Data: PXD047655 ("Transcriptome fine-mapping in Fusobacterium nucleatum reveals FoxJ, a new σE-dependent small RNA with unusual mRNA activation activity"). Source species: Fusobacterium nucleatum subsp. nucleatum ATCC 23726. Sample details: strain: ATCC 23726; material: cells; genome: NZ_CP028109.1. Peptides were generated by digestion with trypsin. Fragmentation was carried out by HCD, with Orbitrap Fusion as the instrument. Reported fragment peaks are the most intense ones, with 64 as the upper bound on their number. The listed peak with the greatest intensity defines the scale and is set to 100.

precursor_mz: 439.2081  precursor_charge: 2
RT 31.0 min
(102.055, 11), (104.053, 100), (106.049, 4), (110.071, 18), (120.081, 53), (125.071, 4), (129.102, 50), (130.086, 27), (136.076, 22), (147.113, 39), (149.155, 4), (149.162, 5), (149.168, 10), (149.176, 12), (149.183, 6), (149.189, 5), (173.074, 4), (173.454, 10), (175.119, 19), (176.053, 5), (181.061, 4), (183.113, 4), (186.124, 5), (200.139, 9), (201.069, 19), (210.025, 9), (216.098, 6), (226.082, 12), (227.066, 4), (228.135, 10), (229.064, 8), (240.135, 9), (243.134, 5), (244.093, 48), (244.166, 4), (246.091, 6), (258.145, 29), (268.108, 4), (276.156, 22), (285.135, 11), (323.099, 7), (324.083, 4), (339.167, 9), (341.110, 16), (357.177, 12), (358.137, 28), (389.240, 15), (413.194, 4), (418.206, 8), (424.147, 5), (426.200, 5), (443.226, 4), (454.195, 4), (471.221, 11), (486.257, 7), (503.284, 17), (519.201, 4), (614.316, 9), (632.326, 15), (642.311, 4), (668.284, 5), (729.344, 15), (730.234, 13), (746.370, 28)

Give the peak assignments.
y1 (147.113); y2 (276.156); y3 (389.240); y4 (503.284); y5 (632.326); y6 (746.370); b2 (246.091); y1-H2O (129.102); y1-NH3 (130.086); y2-H2O (258.145); y4-NH3 (486.257); y5-H2O (614.316); y6-NH3 (729.344); b2-NH3 (229.064); int ENL-H2O (339.167); int ENL (357.177); int NEN (358.137); int NENL (471.221); immonium E (102.055); immonium M (104.053)

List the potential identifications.
1. MNENLEK (near certain, 99%)

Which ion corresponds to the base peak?
The signal at m/z 104.053 corresponds to immonium M, namely the immonium ion of methionine.

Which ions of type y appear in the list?
y1, y2, y3, y4, y5 and y6.

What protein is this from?
S4 domain protein (HMPREF0397_0790, D5RC55), residues 1 to 7.

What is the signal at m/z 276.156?
m/z 276.156 corresponds to y2, i.e. the last 2 residues (EK), charge 1+.